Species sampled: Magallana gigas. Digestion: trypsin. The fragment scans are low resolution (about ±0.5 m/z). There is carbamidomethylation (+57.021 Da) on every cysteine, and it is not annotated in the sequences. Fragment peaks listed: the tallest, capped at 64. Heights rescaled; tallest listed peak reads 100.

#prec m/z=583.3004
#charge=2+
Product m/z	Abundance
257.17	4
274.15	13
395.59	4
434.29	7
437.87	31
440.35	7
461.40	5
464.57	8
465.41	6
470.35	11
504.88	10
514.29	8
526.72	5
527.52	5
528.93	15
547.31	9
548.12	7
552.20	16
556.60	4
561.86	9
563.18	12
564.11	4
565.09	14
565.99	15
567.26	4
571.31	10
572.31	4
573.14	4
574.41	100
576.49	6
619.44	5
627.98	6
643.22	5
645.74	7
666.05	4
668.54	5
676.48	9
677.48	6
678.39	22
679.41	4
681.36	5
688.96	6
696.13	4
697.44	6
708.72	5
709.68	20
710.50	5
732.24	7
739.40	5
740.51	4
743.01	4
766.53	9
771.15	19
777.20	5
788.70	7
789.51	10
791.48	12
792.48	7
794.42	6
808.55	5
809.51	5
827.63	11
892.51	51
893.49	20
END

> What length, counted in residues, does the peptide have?
Number of residues: 10.

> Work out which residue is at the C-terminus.
Lysine, symbol K.

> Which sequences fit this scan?
LCTLMIETGK
Assignment confidence: 0.99
Alternatives: none close

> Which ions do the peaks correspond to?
{"274.15": "b2", "434.29": "y4", "437.87": "y8-H2O 2+", "470.35": "b4-H2O", "547.31": "y5", "574.41": "prec-H2O 2+", "619.44": "b5", "678.39": "y6", "679.41": "y6 M+1", "791.48": "y7", "792.48": "y7 M+1", "892.51": "y8", "893.49": "y8 M+1"}

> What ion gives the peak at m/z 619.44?
The peak at m/z 619.44 is b5: the first 5 residues (LCTLM), charge 1+.

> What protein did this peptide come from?
BAR domain-containing protein (A0A8W8KF63), residues 41 to 50.

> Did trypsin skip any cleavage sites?
No missed cleavages.